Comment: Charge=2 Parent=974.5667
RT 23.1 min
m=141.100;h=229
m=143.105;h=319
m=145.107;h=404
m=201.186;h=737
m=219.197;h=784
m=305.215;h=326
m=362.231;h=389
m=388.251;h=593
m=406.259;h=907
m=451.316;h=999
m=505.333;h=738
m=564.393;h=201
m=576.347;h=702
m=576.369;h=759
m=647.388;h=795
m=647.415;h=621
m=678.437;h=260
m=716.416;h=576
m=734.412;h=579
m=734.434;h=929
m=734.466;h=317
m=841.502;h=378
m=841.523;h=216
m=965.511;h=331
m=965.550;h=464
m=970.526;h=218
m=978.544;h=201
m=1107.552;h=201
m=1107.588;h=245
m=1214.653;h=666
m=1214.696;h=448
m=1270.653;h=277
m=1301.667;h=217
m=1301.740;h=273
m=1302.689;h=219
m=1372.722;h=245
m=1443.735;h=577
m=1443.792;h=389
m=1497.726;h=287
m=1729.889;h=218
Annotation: b1+ (406.259), y1+ (451.316), b2+ (505.333), y2+ (564.393), b3+ (576.369), b4+ (647.415), y3+ (678.437), b5-H2O+ (716.416), b5+ (734.434), y4+ (841.502), prec-H2O++ (965.550), y5+ (970.526), b7+ (978.544), b8+ (1107.588), y7+ (1214.653), b9+ (1270.653), y9+ (1372.722), y10+ (1443.792)
Likeliest peptide: [iTRAQ8plex]-TVAASPFEYNLK[iTRAQ8plex]
How sure: near certain
Not ruled out: nothing close
Mods: an iTRAQ 8-plex tag on the N-terminus and an iTRAQ 8-plex tag on K12
Molecular formula: C76[13C]14H142N20[15N]2O25
Calculated monoisotopic mass: 1947.0927 Da
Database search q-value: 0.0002
Organism: Arachis hypogaea
Order not fixed by the main ion series: P6-F7

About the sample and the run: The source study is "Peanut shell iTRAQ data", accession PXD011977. Organism of origin: Arachis hypogaea. Protease: trypsin. Data were collected on TripleTOF 5600.